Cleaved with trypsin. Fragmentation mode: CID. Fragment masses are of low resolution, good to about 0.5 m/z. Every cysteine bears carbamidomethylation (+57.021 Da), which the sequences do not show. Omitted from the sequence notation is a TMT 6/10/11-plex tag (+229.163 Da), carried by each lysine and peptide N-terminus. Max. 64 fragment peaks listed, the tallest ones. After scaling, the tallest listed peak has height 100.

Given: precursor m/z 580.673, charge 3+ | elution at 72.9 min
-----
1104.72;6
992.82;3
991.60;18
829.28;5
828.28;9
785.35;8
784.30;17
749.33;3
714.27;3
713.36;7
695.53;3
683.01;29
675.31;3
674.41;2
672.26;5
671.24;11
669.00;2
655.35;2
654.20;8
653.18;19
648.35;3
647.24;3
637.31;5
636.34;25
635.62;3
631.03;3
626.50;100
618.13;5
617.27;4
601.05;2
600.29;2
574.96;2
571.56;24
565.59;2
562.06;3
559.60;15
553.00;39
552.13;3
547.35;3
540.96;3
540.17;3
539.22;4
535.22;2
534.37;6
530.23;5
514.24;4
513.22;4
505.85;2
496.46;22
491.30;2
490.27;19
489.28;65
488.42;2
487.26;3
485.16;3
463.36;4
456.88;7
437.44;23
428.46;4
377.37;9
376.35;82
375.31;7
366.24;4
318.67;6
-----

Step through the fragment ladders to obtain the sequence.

Since the precursor at m/z 580.673 has charge 3+, its neutral mass is 1738.997 Da.

y ladder, read from the C-terminal end, beginning with water plus a proton (19.018):
y1 376.35: +357.33 = K(+229.16)
y2 489.28: +112.93 = L/I
y3 636.34: +147.06 = a gap consistent with F, or M(+15.99)
y4 749.33: +112.99 = L/I
Interval from the last y ion to the full peptide (MH+): 990.67 = an unread stretch

b series, reading in from the N-terminus, initial value a proton (1.007):
b2 487.26: +486.25 = a gap (could be A + W, or C(+57.02) + P, or E + Q, or R + T, after taking off the terminal +229.16, in either order)
b3 600.29: +113.03 = L/I
b4 713.36: +113.07 = L/I
b5 828.28: +114.92 = D
b6 991.60: +163.32 = Y
b7 1104.72: +113.12 = L/I
Whole peptide (MH+, less water) minus the last b ion: 617.27 = an unread stretch

The steps fix [486.25]LLDYL[147.06]LK, where a mass stands for residues that they leave open. I and L are not distinguished.

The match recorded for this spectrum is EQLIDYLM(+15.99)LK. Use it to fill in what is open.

The gap of 486.25 is (+229.16)-EQ, calculated 486.264.
The gap of 147.06 is M(+15.99), calculated 147.035.
The whole peptide comes to 1738.994 Da, against 1738.997 measured.

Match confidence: near certain
Assignments:
376.35,y1
377.37,y1 iso1
456.88,y5++
487.26,b2
489.28,y2
490.27,y2 iso1
496.46,b6++
553.00,b7++
600.29,b3
626.50,b8++
636.34,y3
637.31,y3 iso1
683.01,b9++
713.36,b4
714.27,b4 iso1
749.33,y4
828.28,b5
829.28,b5 iso1
991.60,b6
1104.72,b7